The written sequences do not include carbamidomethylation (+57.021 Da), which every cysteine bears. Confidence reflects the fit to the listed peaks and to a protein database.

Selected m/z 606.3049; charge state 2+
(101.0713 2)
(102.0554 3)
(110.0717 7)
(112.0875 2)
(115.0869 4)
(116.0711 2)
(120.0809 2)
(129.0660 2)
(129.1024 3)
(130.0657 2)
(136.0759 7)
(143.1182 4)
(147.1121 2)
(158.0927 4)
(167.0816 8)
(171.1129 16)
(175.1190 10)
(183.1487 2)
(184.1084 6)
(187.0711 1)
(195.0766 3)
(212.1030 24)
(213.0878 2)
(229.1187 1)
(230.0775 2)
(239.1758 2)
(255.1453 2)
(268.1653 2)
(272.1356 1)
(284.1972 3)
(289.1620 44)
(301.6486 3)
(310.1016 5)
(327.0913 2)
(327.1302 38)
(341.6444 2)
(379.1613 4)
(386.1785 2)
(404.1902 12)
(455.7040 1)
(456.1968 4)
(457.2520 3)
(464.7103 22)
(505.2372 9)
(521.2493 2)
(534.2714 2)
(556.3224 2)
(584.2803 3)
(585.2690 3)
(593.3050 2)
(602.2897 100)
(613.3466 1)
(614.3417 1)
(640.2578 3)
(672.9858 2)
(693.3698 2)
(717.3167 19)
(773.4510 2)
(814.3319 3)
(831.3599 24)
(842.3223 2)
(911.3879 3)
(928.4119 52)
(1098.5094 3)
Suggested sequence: IGIPNDPTN(+0.98)GGR [99%]
Modifications: deamidation on N9
Intensity explained: 84%
Backbone bonds with an ion: 10 of 11
Precursor neutral mass: 1210.595 Da
Peak labels: immonium R-17 = 112.0875, a2 = 143.1182, y1-17 = 158.0927, b2 = 171.1129, y1 = 175.1190, PN-28 internal = 184.1084, PN internal = 212.1030, DP internal = 213.0878, ND internal = 230.0775, GIP internal = 268.1653, y3-17 = 272.1356, b3 = 284.1972, y3 = 289.1620, y6^2 = 301.6486, PND internal = 327.1302, y4-18 = 386.1785, y4 = 404.1902, y9-18^2 = 455.7040, y9-17^2 = 456.1968, y9^2 = 464.7103, y5 = 505.2372, y10^2 = 521.2493, y6-18 = 584.2803, y6-17 = 585.2690, y6 = 602.2897, PNDPTN(+0.98) internal = 640.2578, y7 = 717.3167, y8-17 = 814.3319, y8 = 831.3599, y9-17 = 911.3879, y9 = 928.4119, y11 = 1098.5094

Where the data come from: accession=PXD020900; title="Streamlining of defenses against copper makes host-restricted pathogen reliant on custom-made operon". Organism(s): Bordetella bronchiseptica. Experimental condition: material: cells; medium: Stainer-Scholte medium. The enzyme used for digestion was trypsin. Data acquired on Q Exactive.